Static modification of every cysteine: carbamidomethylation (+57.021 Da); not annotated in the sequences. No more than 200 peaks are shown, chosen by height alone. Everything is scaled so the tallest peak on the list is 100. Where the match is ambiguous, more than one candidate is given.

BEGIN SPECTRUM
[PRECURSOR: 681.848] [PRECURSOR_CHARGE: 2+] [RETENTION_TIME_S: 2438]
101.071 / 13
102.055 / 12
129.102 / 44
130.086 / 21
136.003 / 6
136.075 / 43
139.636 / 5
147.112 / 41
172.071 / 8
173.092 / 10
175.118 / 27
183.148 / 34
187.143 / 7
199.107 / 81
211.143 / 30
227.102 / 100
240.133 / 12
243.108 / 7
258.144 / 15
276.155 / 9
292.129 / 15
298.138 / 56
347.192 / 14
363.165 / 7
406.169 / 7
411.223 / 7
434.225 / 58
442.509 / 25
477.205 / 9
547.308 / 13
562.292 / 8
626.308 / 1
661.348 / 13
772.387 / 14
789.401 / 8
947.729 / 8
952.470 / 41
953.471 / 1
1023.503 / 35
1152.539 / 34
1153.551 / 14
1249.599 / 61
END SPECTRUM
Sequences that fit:
#1 LPEAYQNISAEK	very strong
Modified residues: none | Molecular formula: C60H95N15O21 | Backbone bonds with an ion: 11 of 11 | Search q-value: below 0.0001 | Protein: Beta-ketoacyl synthase-like N-terminal domain-containing protein (HMPREF9195_00709, A0AA87NMV1) | Position in protein: 150-161 | Residues the ladder does not order: none
Fragment matches:
y1 147.112
y2 276.155
y3 347.192
y4 434.225
y5 547.308
y6 661.348
y7 789.401
y8 952.470
y9 1023.503
y10 1152.539
y11 1249.599
b2 211.143
b4 411.223
y1-H2O 129.102
y1-NH3 130.086
y2-H2O 258.144
y7-NH3 772.387
a2 183.148
int. PE-CO 199.107
int. PE 227.102
int. QN 243.108
int. YQ 292.129
int. PEA 298.138
int. AYQ 363.165
int. YQN 406.169
int. AYQN 477.205
imm(Q) 101.071
imm(E) 102.055
imm(Y) 136.075
y8 13C 953.471
y10 13C 1153.551

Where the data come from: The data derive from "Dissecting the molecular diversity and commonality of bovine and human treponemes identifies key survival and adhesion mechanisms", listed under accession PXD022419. Cleavage enzyme: trypsin. Acquisition instrument: Q Exactive.